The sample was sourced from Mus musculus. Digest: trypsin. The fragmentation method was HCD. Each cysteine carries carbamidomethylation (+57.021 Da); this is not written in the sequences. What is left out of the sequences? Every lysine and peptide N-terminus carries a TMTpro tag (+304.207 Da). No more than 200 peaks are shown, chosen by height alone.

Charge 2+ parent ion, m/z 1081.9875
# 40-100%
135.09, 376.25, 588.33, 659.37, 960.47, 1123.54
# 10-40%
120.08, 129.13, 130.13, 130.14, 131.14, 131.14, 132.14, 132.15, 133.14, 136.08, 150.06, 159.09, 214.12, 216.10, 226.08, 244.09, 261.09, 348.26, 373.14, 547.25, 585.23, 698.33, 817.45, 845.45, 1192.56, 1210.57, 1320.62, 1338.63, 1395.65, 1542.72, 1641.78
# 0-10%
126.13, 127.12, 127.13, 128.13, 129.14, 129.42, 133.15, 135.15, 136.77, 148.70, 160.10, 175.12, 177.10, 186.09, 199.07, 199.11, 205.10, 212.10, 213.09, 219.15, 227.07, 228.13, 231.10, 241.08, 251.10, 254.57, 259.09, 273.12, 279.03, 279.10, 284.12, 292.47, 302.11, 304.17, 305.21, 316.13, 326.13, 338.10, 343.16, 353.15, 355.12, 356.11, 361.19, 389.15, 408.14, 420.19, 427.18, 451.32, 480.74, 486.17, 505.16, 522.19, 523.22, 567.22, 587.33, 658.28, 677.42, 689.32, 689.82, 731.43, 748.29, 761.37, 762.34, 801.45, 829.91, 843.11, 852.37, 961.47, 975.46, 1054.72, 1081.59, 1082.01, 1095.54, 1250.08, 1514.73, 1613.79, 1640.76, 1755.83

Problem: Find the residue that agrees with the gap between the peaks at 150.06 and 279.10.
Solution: The step is 129.04; glutamate (E) has residue mass 129.04 and matches it.

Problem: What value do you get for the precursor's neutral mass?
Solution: Taking the proton mass 1.00728 off the m/z and then multiplying by 2 gives 2161.960 Da.

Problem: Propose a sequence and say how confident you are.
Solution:
1. APDAWDYSQGFVNEEM - confident

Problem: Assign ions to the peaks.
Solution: 150.06 y1 | 279.10 y2 | 408.14 y3 | 522.19 y4 | 376.25 b1 | 588.33 b3 | 659.37 b4 | 845.45 b5 | 960.47 b6 | 1123.54 b7 | 1210.57 b8 | 1338.63 b9 | 1395.65 b10 | 1542.72 b11 | 1641.78 b12 | 1755.83 b13 | 261.09 y2-18 | 505.16 y4-17 | 1192.56 b8-18 | 1320.62 b9-18 | 348.26 a1 | 817.45 a5 | 1095.54 a7 | 1514.73 a11 | 1613.79 a12 | 177.10 int. GF-28 | 186.09 int. QG | 205.10 int. GF | 213.09 int. PD | 214.12 int. VN | 216.10 int. SQ | 226.08 int. NE-18 | 231.10 int. EE-28 | 241.08 int. EE-18 | 244.09 int. NE | 251.10 int. YS | 259.09 int. EE | 273.12 int. SQG | 284.12 int. PDA | 302.11 int. WD | 304.17 int. GFV | 343.16 int. VNE | 355.12 int. NEE-18 | 361.19 int. FVN | 373.14 int. NEE | 420.19 int. SQGF | 585.23 int. PDAWD | 748.29 int. PDAWDY | 120.08 F immonium | 136.08 Y immonium | 159.09 W immonium | 305.21 cleaved tag | 126.13 reporter | 127.12 reporter | 127.13 reporter | 128.13 reporter | 129.13 reporter | 129.14 reporter | 130.13 reporter | 130.14 reporter | 131.14 reporter | 131.14 reporter | 132.14 reporter | 132.15 reporter | 133.14 reporter | 133.15 reporter | 135.15 reporter | 160.10 W immonium M+1 | 961.47 b6 M+1

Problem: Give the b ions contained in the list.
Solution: b1, b3, b4, b5, b6, b7, b8, b9, b10, b11, b12 and b13.